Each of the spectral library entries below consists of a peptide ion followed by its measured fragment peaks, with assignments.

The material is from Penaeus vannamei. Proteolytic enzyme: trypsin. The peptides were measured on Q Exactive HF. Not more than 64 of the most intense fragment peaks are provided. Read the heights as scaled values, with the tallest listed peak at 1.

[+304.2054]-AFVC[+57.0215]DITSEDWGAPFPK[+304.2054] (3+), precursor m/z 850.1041
102.06|0.05 [imm E]; 110.07|0.11; 130.07|0.22; 132.08|0.06
136.08|0.13; 139.09|0.04; 141.09|0.06; 143.10|0.09
143.11|0.05; 145.10|0.15; 145.11|0.04; 147.11|0.07
158.08|0.04; 159.09|0.56 [imm W]; 160.09|0.04; 163.11|0.05
169.10|0.07 [int(AP)]; 171.08|0.04 [int(TS-H2O)]; 175.12|0.08; 189.09|0.06 [int(TS)]
201.12|0.04; 201.18|0.23; 203.18|0.09; 205.19|0.04
217.08|0.04 [int(SE)]; 217.13|0.29 [int(PF-CO)]; 219.19|0.26; 221.19|0.07
245.13|0.14 [int(PF)]; 253.08|0.13; 274.69|0.20 [y2(2+)]; 282.18|0.04
305.21|0.13; 310.18|0.04; 323.22|0.07; 332.11|0.06 [int(SED)]
376.25|0.22 [b1]; 418.29|0.06; 425.20|0.04; 433.15|0.05 [int(TSED)]
442.29|0.04; 451.31|0.33 [y1]; 452.32|0.05; 483.23|0.05
510.22|0.05; 523.32|0.16 [b2]; 546.31|0.05; 547.37|0.06
548.37|1.00 [y2]; 556.29|0.07; 574.30|0.07; 580.36|0.05
622.38|0.19 [b3]; 695.44|0.06 [y3]; 747.37|0.07; 749.38|0.13
782.42|0.05 [b4]; 792.49|0.49 [y4]; 843.39|0.06; 897.44|0.32 [b5]
920.55|0.10 [y6]; 1010.53|0.20 [b6]; 1111.57|0.09 [b7]; 1442.68|0.14 [b10]
Conf.: confident, 99%